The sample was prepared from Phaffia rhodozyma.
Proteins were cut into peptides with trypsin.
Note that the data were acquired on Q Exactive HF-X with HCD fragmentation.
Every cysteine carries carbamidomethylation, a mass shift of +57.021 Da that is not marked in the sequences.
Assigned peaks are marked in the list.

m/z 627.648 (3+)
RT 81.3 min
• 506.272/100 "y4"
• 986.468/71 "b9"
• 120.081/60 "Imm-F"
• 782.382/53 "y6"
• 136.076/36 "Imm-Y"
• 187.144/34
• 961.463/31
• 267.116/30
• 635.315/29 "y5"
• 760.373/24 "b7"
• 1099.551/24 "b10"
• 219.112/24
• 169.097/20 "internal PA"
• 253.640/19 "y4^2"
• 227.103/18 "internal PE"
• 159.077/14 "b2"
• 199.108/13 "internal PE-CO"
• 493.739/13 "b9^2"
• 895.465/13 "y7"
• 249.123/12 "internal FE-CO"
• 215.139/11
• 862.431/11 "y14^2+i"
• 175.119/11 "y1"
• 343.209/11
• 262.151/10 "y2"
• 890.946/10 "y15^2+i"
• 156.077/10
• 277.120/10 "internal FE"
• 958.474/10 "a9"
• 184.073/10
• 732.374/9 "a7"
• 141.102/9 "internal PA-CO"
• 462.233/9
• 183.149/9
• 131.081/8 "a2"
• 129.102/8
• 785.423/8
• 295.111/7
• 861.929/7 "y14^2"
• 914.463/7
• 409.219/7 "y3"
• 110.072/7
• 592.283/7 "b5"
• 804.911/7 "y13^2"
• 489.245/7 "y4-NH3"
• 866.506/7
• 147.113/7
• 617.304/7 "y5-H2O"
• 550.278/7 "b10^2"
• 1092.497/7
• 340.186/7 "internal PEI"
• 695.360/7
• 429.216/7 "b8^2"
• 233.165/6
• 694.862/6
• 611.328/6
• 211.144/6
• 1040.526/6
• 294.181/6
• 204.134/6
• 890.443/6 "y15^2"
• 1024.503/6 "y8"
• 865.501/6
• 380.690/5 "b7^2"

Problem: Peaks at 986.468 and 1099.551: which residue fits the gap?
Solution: A gap of 113.083 fits leucine or isoleucine (L/I), residue mass 113.084.

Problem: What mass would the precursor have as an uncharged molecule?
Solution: 1879.922 Da, i.e. (m/z − 1.00728) × 3.

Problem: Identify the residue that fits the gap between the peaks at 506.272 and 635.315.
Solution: The interval measures 129.043 and matches glutamate (E), residue mass 129.043.

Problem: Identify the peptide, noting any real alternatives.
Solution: TGNYRPAPEIFEPFSR
Match confidence: 99%

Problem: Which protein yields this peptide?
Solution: Rho GTPase activation protein (A0A0F7SG21), residues 528 to 543.

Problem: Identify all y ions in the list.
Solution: y1, y2, y3, y4, y5, y6, y7, y8, y13, y14 and y15.